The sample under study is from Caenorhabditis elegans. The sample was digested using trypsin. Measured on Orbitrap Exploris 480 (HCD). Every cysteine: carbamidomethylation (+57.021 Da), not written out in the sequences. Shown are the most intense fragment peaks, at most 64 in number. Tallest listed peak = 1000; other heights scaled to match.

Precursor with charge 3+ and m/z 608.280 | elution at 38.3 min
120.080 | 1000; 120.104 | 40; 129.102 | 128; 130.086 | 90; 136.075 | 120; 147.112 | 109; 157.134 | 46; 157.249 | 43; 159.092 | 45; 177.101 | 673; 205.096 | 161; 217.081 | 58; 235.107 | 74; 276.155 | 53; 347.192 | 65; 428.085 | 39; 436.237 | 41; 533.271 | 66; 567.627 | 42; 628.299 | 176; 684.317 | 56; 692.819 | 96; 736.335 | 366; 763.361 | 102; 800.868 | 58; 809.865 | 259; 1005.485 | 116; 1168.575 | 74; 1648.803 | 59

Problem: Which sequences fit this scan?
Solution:
* GFFSESYNKTEWAEK (0.99)

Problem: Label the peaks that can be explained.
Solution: [(147.11, "y1"), (276.16, "y2"), (347.19, "y3"), (533.27, "y4"), (763.36, "y6"), (1005.49, "y8"), (628.30, "y10²⁺"), (692.82, "y11²⁺"), (736.34, "y12²⁺"), (809.87, "y13²⁺"), (205.10, "b2"), (129.10, "y1-H2O"), (130.09, "y1-NH3"), (800.87, "y13-H2O²⁺"), (177.10, "a2"), (217.08, "internal-SE"), (235.11, "internal-FS"), (120.08, "imm(F)"), (136.08, "imm(Y)"), (159.09, "imm(W)")]

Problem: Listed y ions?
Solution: y1, y2, y3, y4, y6, y8, y10, y11, y12 and y13.

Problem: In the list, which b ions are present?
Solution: b2.